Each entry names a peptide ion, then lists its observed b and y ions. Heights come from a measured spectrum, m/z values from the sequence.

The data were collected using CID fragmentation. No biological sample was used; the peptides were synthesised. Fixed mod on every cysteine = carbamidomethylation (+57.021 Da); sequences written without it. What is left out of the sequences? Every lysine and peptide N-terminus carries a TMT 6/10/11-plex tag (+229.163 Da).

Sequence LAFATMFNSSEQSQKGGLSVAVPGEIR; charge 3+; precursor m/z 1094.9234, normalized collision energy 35
343.254 ... 7% (b1)
414.291 ... 12% (b2)
464.267 ... 1% (y9^2)
474.267 ... 5% (y4)
549.319 ... 1% (y11^2)
561.360 ... 21% (b3)
571.320 ... 59% (y5)
577.830 ... 1% (y12^2)
632.397 ... 17% (b4)
670.388 ... 8% (y6)
733.445 ... 20% (b5)
741.425 ... 20% (y7)
756.459 ... 10% (y13^2)
820.488 ... 12% (y14^2)
840.494 ... 12% (y8)
864.485 ... 28% (b6)
927.526 ... 31% (y9)
992.555 ... 8% (y17^2)
1011.553 ... 16% (b7)
1036.071 ... 12% (y18^2)
1040.610 ... 15% (y10)
1065.059 ... 42% (b15^2)
1079.587 ... 7% (y19^2)
1097.631 ... 5% (y11)
1122.080 ... 15% (b17^2)
1125.596 ... 12% (b8)
1136.608 ... 20% (y20^2)
1154.653 ... 28% (y12)
1178.622 ... 27% (b18^2)
1210.143 ... 13% (y21^2)
1212.628 ... 14% (b9)
1222.138 ... 26% (b19^2)
1271.672 ... 16% (b20^2)
1275.663 ... 23% (y22^2)
1299.661 ... 9% (b10)
1307.191 ... 60% (b21^2)
1326.187 ... 27% (y23^2)
1356.725 ... 100% (b22^2)
1361.705 ... 22% (y24^2)
1405.252 ... 5% (b23^2)
1428.703 ... 10% (b11)
1433.762 ... 5% (b24^2)
1435.239 ... 31% (y25^2)
1470.758 ... 33% (y26^2)
1498.284 ... 7% (b25^2)
1511.911 ... 8% (y13)
1554.826 ... 16% (b26^2)
1556.762 ... 12% (b12)
1639.969 ... 2% (y14)
1643.794 ... 2% (b13)
1727.001 ... 2% (y15)
1771.852 ... 1% (b14)
1855.060 ... 2% (y16)

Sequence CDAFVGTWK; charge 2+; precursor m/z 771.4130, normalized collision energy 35
376.276 ... 26% (y1)
390.201 ... 12% (b1)
505.228 ... 100% (b2)
562.355 ... 27% (y2)
576.265 ... 37% (b3)
663.403 ... 21% (y3)
720.424 ... 82% (y4)
723.333 ... 53% (b4)
819.493 ... 36% (y5)
822.402 ... 41% (b5)
879.423 ... 13% (b6)
966.561 ... 37% (y6)
980.471 ... 18% (b7)
1037.598 ... 94% (y7)
1152.625 ... 22% (y8)
1166.550 ... 9% (b8)

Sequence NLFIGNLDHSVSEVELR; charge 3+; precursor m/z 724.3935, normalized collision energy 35
288.203 ... 59% (y2)
344.213 ... 7% (b1)
366.698 ... 1% (y6^2)
417.246 ... 6% (y3)
457.297 ... 13% (b2)
516.314 ... 28% (y4)
528.278 ... 40% (y9^2)
585.791 ... 15% (y10^2)
604.366 ... 45% (b3)
627.346 ... 53% (b9^2)
642.333 ... 9% (y11^2)
645.357 ... 13% (y5)
670.862 ... 51% (b10^2)
699.355 ... 7% (y12^2)
717.450 ... 23% (b4)
732.389 ... 53% (y6)
763.912 ... 11% (b12^2)
774.471 ... 17% (b5)
784.407 ... 6% (y14^2)
828.433 ... 19% (b13^2)
831.457 ... 64% (y7)
857.942 ... 4% (y15^2)
877.967 ... 16% (b14^2)
888.514 ... 34% (b6)
914.484 ... 5% (y16^2)
918.489 ... 100% (y8)
942.489 ... 60% (b15^2)
999.031 ... 15% (b16^2)
1001.598 ... 20% (b7)
1055.548 ... 25% (y9)
1116.625 ... 77% (b8)
1170.575 ... 20% (y10)
1253.684 ... 3% (b9)
1283.659 ... 2% (y11)
1454.723 ... 2% (y13)

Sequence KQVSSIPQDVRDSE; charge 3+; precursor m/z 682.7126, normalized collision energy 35
358.247 ... 5% (b2^2)
407.781 ... 8% (b3^2)
451.297 ... 10% (b4^2)
473.217 ... 6% (y8^2)
494.813 ... 32% (b5^2)
506.221 ... 1% (y4)
551.355 ... 30% (b6^2)
587.428 ... 3% (b1)
599.882 ... 1% (b7^2)
605.289 ... 100% (y5)
663.911 ... 3% (b8^2)
721.424 ... 82% (b9^2)
770.959 ... 2% (b10^2)
814.555 ... 2% (b3)
848.374 ... 1% (y7)
901.587 ... 1% (b4)
945.427 ... 47% (y8)
988.619 ... 4% (b5)
1058.511 ... 2% (y9)
1101.703 ... 12% (b6)
1145.543 ... 2% (y10)
1232.575 ... 4% (y11)

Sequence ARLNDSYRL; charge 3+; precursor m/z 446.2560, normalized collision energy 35
400.235 ... 100% (b5^2)
525.282 ... 20% (b7^2)
538.298 ... 40% (y4)
653.325 ... 7% (y5)

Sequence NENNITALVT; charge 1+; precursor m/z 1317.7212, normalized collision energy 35
473.256 ... 2% (b2)
587.299 ... 2% (b3)
701.342 ... 10% (b4)
814.426 ... 16% (b5)
915.473 ... 13% (b6)
986.510 ... 29% (b7)
1099.594 ... 63% (b8)
1198.663 ... 100% (b9)

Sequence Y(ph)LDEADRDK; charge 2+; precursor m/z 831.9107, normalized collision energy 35
376.276 ... 71% (y1)
417.238 ... 2% (y5^2)
473.200 ... 21% (b1)
481.759 ... 2% (y6^2)
491.303 ... 11% (y2)
586.284 ... 8% (b2)
586.763 ... 9% (b7^2)
595.814 ... 6% (y8^2)
644.276 ... 6% (b8^2)
647.404 ... 83% (y3)
701.311 ... 100% (b3)
762.431 ... 9% (y4)
901.391 ... 7% (b5)
962.510 ... 75% (y6)
1016.418 ... 70% (b6)
1077.537 ... 6% (y7)
1172.519 ... 10% (b7)
1190.621 ... 18% (y8)
1287.546 ... 60% (b8)

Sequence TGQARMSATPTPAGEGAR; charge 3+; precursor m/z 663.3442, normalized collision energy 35
303.178 ... 38% (y3)
329.169 ... 9% (y7^2)
331.218 ... 6% (b1)
372.222 ... 25% (b5^2)
388.239 ... 3% (b2)
428.220 ... 6% (y9^2)
437.742 ... 3% (b6^2)
481.258 ... 12% (b7^2)
489.242 ... 12% (y5)
516.298 ... 25% (b3)
560.279 ... 9% (y6)
567.300 ... 56% (b9^2)
587.335 ... 16% (b4)
615.827 ... 9% (b10^2)
623.298 ... 6% (y13^2)
657.331 ... 88% (y7)
701.349 ... 6% (y14^2)
714.877 ... 6% (b12^2)
736.867 ... 6% (y15^2)
750.396 ... 28% (b13^2)
758.379 ... 6% (y8)
778.906 ... 19% (b14^2)
829.407 ... 41% (y17^2)
843.428 ... 100% (b15^2)
855.432 ... 59% (y9)
871.938 ... 16% (b16^2)
907.457 ... 50% (b17^2)
956.480 ... 12% (y10)
1027.517 ... 3% (y11)
1114.549 ... 6% (y12)
1133.594 ... 6% (b9)
1245.589 ... 6% (y13)

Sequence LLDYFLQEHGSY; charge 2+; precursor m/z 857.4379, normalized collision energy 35
326.135 ... 1% (y3)
343.254 ... 8% (b1)
456.338 ... 7% (b2)
463.194 ... 19% (y4)
490.727 ... 2% (y8^2)
571.365 ... 66% (b3)
592.236 ... 7% (y5)
686.314 ... 7% (y11^2)
694.874 ... 70% (b9^2)
720.295 ... 5% (y6)
723.385 ... 72% (b10^2)
734.429 ... 21% (b4)
766.901 ... 92% (b11^2)
833.379 ... 10% (y7)
881.497 ... 46% (b5)
980.447 ... 6% (y8)
994.581 ... 49% (b6)
1122.640 ... 59% (b7)
1143.510 ... 40% (y9)
1251.682 ... 100% (b8)
1258.537 ... 6% (y10)
1371.622 ... 7% (y11)
1388.741 ... 3% (b9)

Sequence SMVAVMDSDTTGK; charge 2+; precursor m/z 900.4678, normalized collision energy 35
317.202 ... 13% (b1)
376.276 ... 10% (y1)
433.297 ... 16% (y2)
448.243 ... 37% (b2)
534.345 ... 11% (y3)
547.311 ... 48% (b3)
591.797 ... 4% (y9^2)
618.348 ... 76% (b4)
627.316 ... 1% (y10^2)
635.393 ... 82% (y4)
717.417 ... 72% (b5)
750.419 ... 10% (y5)
837.452 ... 100% (y6)
848.457 ... 28% (b6)
952.478 ... 37% (y7)
963.484 ... 85% (b7)
1050.516 ... 7% (b8)
1083.519 ... 72% (y8)
1165.543 ... 59% (b9)
1182.587 ... 42% (y9)
1253.625 ... 55% (y10)
1266.591 ... 5% (b10)
1352.693 ... 18% (y11)
1367.638 ... 5% (b11)
1424.660 ... 5% (b12)
1483.733 ... 12% (y12)

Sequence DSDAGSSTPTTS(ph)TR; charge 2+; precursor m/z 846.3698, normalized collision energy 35
276.167 ... 18% (y2)
345.197 ... 25% (b1)
432.229 ... 5% (b2)
443.165 ... 5% (y3)
537.727 ... 2% (y10^2)
544.213 ... 2% (y4)
547.256 ... 100% (b3)
573.245 ... 4% (y11^2)
618.293 ... 11% (b4)
630.759 ... 6% (y12^2)
645.260 ... 12% (y5)
674.275 ... 7% (y13^2)
675.315 ... 11% (b5)
742.313 ... 49% (y6)
762.347 ... 14% (b6)
849.379 ... 1% (b7)
930.393 ... 5% (y8)
950.426 ... 44% (b8)
1017.425 ... 4% (y9)
1047.479 ... 45% (b9)
1074.446 ... 5% (y10)
1145.483 ... 29% (y11)
1148.527 ... 10% (b10)
1249.575 ... 13% (b11)
1260.510 ... 1% (y12)
1347.542 ... 11% (y13)
1517.621 ... 4% (b13)